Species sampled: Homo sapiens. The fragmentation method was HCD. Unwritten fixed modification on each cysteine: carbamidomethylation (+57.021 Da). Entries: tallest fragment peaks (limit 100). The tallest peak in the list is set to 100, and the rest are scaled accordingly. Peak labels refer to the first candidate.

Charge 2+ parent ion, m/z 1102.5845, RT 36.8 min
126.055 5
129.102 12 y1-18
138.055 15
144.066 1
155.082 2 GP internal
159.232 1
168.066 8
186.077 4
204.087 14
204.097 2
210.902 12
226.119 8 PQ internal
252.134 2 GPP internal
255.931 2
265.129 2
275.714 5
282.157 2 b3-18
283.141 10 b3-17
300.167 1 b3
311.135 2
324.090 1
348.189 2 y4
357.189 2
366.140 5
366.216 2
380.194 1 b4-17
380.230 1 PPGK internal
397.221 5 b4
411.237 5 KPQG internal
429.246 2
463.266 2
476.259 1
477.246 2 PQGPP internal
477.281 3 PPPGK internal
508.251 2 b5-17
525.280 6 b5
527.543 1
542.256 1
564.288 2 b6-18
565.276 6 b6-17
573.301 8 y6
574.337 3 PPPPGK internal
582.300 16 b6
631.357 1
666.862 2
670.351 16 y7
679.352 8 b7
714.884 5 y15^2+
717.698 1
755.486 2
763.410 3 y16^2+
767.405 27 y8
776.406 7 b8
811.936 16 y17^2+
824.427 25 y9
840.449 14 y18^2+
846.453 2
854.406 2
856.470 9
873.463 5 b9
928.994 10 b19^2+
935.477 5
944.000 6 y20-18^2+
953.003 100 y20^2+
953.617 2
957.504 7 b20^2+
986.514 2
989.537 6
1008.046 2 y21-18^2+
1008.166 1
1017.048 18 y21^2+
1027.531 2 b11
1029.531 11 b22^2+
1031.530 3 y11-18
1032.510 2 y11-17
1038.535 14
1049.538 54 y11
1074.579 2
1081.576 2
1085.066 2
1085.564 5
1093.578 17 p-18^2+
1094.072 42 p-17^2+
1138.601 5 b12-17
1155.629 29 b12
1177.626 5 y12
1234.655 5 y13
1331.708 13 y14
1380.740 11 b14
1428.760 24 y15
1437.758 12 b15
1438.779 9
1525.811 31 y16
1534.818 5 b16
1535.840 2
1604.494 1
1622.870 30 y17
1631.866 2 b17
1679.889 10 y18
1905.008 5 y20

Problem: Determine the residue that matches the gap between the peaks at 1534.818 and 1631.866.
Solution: The gap amounts to 97.048; the matching residue is proline (P) at residue mass 97.053.

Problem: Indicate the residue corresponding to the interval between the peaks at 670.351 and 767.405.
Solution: Peak-to-peak difference 97.054; matches proline (P), residue mass 97.053.

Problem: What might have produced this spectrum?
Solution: GNKPQGPPPPGKPQGPPPQGGSK
Estimated confidence: 99%

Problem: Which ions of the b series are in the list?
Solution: b3, b4, b5, b6, b7, b8, b9, b11, b12, b14, b15, b16, b17, b19, b20 and b22.

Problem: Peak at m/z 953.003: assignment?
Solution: The annotation at m/z 953.003 is y20^2+, which stands for the last 20 residues (PQGPPPPGKPQGPPPQGGSK), charge 2+.

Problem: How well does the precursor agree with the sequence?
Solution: That is an error of +2.1 ppm, since the calculated m/z is 1102.5822.

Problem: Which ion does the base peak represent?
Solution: m/z 953.003 is assigned as y20^2+, that is, the last 20 residues (PQGPPPPGKPQGPPPQGGSK), charge 2+.